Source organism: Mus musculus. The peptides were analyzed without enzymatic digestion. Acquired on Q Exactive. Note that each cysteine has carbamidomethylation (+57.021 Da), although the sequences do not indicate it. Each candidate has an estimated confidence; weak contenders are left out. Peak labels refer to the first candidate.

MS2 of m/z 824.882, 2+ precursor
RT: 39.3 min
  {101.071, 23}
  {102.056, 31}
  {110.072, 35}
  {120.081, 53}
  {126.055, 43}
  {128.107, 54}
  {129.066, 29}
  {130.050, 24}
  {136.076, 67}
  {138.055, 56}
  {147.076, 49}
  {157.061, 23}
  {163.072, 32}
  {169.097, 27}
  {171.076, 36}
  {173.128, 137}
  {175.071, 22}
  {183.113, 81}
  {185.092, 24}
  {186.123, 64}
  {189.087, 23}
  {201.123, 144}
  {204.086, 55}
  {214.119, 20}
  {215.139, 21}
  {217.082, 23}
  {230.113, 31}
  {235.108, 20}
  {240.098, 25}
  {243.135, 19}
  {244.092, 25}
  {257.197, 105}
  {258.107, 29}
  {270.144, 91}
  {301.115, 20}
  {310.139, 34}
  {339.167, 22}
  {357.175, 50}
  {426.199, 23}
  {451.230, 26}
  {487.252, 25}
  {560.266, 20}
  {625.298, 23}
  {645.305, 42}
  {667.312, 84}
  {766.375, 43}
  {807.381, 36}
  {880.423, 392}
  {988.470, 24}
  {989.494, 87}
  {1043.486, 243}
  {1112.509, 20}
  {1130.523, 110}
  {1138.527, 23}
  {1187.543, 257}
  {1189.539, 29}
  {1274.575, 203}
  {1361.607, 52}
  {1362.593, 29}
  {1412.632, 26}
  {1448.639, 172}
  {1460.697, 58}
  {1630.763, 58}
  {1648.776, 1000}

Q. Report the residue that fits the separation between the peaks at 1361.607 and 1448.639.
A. It works out to 87.032, which fits serine (S) (residue mass 87.032).

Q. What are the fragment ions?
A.
y2 +SG	163.07
y3 +F	310.14
y7	667.31
y8 +V	766.38
y10 +GG	880.42
y11 +Y	1043.49
y12 +S	1130.52
y13 +G	1187.54
y14 +S	1274.58
y15 +S	1361.61
y16 +S	1448.64
b2 +VT	201.12
y12-18	1112.51
b2-18	183.11
b3-18	270.14
b4-18	357.18
a2	173.13
int SS-28	147.08
int SS-18	157.06
int TS-18	171.08
int SS	175.07
int TS	189.09
int GGV	214.12
int SF	235.11
imm F	120.08
imm Y	136.08

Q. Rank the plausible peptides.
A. VTSSSGSYGGVRGGSFSG
Estimated confidence: confident

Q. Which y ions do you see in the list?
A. y2, y3, y7, y8, y10, y11, y12, y13, y14, y15 and y16.